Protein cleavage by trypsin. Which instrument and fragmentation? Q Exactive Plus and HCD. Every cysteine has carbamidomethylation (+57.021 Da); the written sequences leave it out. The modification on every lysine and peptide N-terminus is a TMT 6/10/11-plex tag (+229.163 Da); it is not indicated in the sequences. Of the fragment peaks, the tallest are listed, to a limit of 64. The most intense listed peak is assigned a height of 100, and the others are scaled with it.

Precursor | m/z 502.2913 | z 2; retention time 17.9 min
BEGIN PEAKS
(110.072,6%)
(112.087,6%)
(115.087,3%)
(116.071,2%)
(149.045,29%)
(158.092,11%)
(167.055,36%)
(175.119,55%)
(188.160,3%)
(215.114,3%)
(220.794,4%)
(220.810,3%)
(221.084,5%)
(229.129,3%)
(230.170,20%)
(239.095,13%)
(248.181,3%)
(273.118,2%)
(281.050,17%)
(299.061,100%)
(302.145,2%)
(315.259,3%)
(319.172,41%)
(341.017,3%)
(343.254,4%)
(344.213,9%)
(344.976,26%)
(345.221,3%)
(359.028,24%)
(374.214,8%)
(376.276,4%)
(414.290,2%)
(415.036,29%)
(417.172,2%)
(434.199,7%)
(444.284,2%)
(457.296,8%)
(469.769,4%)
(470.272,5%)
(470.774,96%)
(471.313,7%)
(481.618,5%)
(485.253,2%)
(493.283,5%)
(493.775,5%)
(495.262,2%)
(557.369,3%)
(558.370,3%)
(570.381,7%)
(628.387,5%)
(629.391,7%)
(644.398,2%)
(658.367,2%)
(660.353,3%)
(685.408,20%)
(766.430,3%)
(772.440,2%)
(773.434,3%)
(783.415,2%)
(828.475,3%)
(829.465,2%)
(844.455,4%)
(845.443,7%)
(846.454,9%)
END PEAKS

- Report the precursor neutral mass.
  1002.568 Da, which is the difference m/z − 1.00728 multiplied by 2.

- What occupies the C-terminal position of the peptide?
  Arginine, symbol R.

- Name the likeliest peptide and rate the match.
  NLIN[Deamidated]SGR
Probability: 99%

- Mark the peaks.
    175.119 y1
  319.172 y3
  434.199 y4
  344.213 b1
  457.296 b2
  570.381 b3
  685.408 b4
  772.440 b5
  829.465 b6
  158.092 y1-NH3
  215.114 y2-NH3
  302.145 y3-NH3
  417.172 y4-NH3
  493.283 p-H2O^2
  493.775 p-NH3^2
  112.087 R-NH3 immonium
  230.170 tag ion

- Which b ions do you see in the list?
  b1, b2, b3, b4, b5 and b6.

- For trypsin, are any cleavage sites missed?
  The peptide contains none.

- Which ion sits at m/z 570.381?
  m/z: 570.381 | Ion: b3 | Description: the first 3 residues (NLI), charge 1+

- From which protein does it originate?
  Phosphate acetyltransferase (E8L03_10970, A0ABX6NIH9), residues 81 to 87 (other genes whose proteins hold it: 1).